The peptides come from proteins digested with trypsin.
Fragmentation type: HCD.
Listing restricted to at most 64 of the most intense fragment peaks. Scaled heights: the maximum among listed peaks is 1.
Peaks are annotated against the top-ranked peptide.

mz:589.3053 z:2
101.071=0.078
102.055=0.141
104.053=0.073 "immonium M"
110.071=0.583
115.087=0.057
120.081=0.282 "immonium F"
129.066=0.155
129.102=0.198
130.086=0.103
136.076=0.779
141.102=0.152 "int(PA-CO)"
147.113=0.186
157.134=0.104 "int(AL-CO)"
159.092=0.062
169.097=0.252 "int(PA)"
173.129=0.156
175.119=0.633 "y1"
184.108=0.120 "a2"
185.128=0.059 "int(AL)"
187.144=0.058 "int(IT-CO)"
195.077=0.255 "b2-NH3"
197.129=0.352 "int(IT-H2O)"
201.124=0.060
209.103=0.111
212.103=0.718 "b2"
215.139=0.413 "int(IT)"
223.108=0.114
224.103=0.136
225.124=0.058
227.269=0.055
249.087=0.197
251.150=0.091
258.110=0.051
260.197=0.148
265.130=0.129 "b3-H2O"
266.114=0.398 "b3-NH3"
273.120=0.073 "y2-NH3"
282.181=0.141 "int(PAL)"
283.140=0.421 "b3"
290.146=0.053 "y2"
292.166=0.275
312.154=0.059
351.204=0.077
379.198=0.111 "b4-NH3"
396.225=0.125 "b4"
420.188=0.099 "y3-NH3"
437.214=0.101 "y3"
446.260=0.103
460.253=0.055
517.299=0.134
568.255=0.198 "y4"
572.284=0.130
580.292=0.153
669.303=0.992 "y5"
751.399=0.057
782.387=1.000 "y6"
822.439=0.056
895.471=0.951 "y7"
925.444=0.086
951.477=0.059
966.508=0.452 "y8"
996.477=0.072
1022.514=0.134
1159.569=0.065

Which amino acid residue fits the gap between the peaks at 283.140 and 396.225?
Gap of 113.085 observed, consistent with residue mass 113.084 for leucine or isoleucine (L/I).

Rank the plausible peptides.
NPALITMFDR
Match confidence: 0.99

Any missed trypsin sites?
Zero.

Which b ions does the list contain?
b2, b3 and b4.

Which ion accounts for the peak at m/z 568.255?
Assignment for m/z 568.255: y4, i.e. the last 4 residues (MFDR), charge 1+.